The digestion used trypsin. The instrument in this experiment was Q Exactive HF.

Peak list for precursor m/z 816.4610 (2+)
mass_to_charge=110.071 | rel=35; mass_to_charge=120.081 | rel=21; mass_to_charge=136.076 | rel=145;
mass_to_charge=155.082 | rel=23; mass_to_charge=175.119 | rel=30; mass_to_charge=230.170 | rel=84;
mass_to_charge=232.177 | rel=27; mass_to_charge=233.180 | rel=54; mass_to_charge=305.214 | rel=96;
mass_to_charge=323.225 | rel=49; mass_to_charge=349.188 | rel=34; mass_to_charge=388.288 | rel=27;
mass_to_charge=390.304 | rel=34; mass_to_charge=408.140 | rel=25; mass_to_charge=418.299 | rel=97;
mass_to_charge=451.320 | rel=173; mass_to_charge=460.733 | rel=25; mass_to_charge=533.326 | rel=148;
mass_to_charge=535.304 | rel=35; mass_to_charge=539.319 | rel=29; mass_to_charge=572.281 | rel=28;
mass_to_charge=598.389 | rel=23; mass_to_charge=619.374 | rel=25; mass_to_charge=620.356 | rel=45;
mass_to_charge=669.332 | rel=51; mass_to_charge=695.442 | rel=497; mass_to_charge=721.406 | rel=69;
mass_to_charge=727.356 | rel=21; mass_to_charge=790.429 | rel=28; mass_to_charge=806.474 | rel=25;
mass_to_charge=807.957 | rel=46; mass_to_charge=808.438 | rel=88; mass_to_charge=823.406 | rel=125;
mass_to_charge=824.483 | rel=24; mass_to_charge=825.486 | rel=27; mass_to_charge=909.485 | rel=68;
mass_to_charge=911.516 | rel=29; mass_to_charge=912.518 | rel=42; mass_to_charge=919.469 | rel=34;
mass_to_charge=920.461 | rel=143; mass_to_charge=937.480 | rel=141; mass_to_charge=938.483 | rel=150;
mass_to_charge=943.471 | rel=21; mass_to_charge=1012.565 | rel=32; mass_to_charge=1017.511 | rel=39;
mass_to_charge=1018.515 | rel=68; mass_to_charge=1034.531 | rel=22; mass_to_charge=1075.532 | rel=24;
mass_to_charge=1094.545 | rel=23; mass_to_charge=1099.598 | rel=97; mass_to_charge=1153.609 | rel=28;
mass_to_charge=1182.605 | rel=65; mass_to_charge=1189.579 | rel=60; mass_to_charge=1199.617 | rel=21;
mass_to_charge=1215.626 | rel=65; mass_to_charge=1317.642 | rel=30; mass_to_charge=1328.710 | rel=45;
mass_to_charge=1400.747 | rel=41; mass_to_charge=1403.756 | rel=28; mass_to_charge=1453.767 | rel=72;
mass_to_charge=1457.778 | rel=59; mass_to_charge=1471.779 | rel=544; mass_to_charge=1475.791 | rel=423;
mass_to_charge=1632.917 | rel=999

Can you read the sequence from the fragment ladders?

From precursor m/z 816.4610 and charge 2+, the neutral mass comes to 1630.907 Da.

y series, read from the C-terminus, beginning at water plus a proton (19.018):
y1 451.320: +432.302 = K(+304.21)
y2 598.389: +147.069 = F
y3 695.442: +97.053 = P
y4 824.483: +129.041 = E
y5 911.516: +87.033 = S
y6 1012.565: +101.049 = T
y7 1099.598: +87.033 = S
From the end of the y ladder to the whole peptide (MH+): 532.32 = a gap consistent with D + L/I, or E + V, or M + P, after taking off the terminal +304.21

The b-ion series, read from the N-terminus, with a start of 1.007 (one proton):
b1 418.299: +417.292 = L/I with the terminal +304.21
b2 533.326: +115.027 = D
b3 620.356: +87.030 = S
b4 721.406: +101.050 = T
b5 808.438: +87.032 = S
b6 937.480: +129.042 = E
b7 1034.531: +97.051 = P
What remains between the final b ion and the whole peptide (MH+, less water)? 579.37 = a gap consistent with F + K(+304.21)

Answer: the peptide is [TMTpro]-LDSTSEPFK[TMTpro], with calculated mass 1630.906 Da. Telling L from I takes more than these masses.

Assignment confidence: firm
Peak identities:
- F immonium, 120.081
- intact tag, 305.214
- a1, 390.304
- b1, 418.299
- y1, 451.320
- b2, 533.326
- y2, 598.389
- b3, 620.356
- y3, 695.442
- b4, 721.406
- b5-H2O, 790.429
- y4-H2O, 806.474
- b5, 808.438
- y4, 824.483
- a6, 909.485
- y5, 911.516
- b6-H2O, 919.469
- b6, 937.480
- b6 isotope, 938.483
- y6, 1012.565
- b7, 1034.531
- y7, 1099.598